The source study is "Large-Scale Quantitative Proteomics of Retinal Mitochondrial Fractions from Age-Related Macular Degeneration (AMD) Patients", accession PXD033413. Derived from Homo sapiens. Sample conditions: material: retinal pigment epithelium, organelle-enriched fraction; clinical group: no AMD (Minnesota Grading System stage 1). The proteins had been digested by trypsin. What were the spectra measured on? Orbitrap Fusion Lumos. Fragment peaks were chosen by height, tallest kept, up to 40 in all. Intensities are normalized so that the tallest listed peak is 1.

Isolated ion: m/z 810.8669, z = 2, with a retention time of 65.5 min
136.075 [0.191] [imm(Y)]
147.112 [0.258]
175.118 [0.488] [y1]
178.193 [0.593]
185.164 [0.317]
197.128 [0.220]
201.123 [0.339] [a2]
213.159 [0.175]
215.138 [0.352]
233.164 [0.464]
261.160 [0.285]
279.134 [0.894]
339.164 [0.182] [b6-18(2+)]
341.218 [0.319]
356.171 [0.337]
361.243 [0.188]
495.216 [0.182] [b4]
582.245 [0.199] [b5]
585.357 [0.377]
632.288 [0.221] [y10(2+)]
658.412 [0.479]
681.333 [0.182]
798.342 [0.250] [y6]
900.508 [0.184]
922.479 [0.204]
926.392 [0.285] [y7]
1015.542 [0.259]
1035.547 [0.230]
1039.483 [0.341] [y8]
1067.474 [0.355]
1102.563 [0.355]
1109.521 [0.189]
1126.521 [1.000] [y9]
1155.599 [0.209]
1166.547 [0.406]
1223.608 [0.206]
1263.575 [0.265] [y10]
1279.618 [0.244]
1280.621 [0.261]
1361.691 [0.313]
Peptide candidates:
- DLEHSLQMEAYER | secure
Modified residues: none
Precursor mass error: -3.5 ppm
Cleavages seen: 6 of 12
From protein: Serine/threonine-protein kinase MRCK beta (CDC42BPB, Q9Y5S2)
Organism: Homo sapiens
Measured neutral mass: 1619.719 Da